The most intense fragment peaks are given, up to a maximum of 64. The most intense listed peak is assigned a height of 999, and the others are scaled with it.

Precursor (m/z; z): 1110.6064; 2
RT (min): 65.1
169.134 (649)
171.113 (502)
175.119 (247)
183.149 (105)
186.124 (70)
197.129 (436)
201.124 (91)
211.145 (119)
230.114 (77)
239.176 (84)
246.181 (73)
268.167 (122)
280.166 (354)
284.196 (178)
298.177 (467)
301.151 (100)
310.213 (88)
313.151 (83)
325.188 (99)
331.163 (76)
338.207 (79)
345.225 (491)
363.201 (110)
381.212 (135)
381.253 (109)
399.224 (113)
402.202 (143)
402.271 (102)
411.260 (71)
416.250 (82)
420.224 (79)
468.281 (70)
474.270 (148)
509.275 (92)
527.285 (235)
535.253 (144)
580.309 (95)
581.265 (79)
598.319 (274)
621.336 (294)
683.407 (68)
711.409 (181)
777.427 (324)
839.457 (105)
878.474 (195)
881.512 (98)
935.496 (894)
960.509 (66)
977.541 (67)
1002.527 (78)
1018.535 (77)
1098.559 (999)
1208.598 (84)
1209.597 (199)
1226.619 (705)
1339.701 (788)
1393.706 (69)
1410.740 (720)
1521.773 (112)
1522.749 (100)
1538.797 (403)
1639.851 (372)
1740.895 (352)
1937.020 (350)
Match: AVLPVTTQALQYGTGVFEGIR, confident, 99%
Mods: none | Molecular formula: C101H162N26O30 | Explained intensity: 84%
Fragment annotation: 1098.559 (y10+), 935.496 (y9+), 1339.701 (y12+), 1410.740 (y13+), 1226.619 (y11+), 169.134 (int. PV-CO), 171.113 (b2+), 345.225 (y3+), 298.177 (int. PVT), 197.129 (int. PV), 1538.797 (y14+), 1639.851 (y15+), 280.166 (int. PVT-H2O), 1740.895 (y16+), 1937.020 (y18+), 777.427 (y7+), 621.336 (y5+), 598.319 (int. PVTTQA), 175.119 (y1+), 527.285 (int. PVTTQ), 1209.597 (y11-NH3+), 878.474 (y8+), 284.196 (b3+), 474.270 (y4+), 402.202 (int. TTQA), 211.145 (int. LP), 399.224 (int. PVTT), 1521.773 (y14-NH3+), 381.253 (b4+), 183.149 (int. LP-CO), 301.151 (int. TQA), 881.512 (b9+), 201.124 (int. VT), 310.213 (int. VLP), 1208.598 (y11-H2O+), 313.151 (int. TTQ-H2O), 230.114 (int. TQ), 331.163 (int. TTQ), 411.260 (int. LPVT), 1393.706 (y13-NH3+)

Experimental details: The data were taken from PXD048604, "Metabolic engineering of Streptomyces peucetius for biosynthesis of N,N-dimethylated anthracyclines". The sample was taken from Streptomyces peucetius subsp. caesius. Digestion of the proteins employed trypsin. Instrument: Q Exactive HF; fragmentation: HCD.